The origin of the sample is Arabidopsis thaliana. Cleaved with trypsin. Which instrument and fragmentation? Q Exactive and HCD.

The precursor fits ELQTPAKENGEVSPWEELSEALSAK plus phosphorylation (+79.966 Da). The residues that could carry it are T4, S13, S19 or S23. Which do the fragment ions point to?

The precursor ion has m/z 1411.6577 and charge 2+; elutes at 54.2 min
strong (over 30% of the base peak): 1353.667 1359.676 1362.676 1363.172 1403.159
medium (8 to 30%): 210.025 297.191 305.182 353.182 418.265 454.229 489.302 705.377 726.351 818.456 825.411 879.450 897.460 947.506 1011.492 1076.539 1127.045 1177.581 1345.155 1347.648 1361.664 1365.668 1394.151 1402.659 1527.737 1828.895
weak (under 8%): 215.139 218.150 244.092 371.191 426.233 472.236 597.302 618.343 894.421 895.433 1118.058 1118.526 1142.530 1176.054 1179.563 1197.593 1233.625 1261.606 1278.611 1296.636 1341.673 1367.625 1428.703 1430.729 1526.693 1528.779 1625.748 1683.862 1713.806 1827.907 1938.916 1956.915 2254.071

Localization to S13 is in line with y7 at 705.377, y9 at 947.506 and y12 at 1359.676; localization to S19 is not. The fragment evidence, b4 at 472.236, b8 at 897.460 and b9 at 1011.492, agrees with S13 but not with T4. The site that agrees with y5 at 489.302, y7 at 705.377 and y12 at 1359.676 is S13 and not S23. S13 is the site: ELQTPAKENGEVS[+79.9663]PWEELSEALSAK.

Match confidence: very high
Annotation:
218.15 y2
305.18 y3
418.27 y4
489.30 y5
618.34 y6
705.38 y7
818.46 y8
947.51 y9
1076.54 y10
1359.68 y12
1526.69 y13
1625.75 y14
1176.05 y21++
371.19 b3
472.24 b4
897.46 b8
1011.49 b9
1197.59 b11
1296.64 b12
1341.67 y12-H2O
1428.70 y13-H3PO4
1713.81 y16-H3PO4
1827.91 y17-H3PO4
1956.92 y18-H3PO4
1127.05 y21-H3PO4++
1177.58 y22-H3PO4++
353.18 b3-H2O
454.23 b4-H2O
879.45 b8-H2O
1179.56 b11-H2O
1278.61 b12-H2O
1365.67 b13-H3PO4
1118.53 b20-H3PO4++
215.14 a2
1362.68 parent-H3PO4++
1402.66 parent-H2O++
1403.16 parent-NH3++
244.09 internal EN
297.19 internal PAK
426.23 internal PAKE
597.30 internal PAKENG
1363.17 parent-H3PO4++ iso1
1828.90 y17-H3PO4 iso1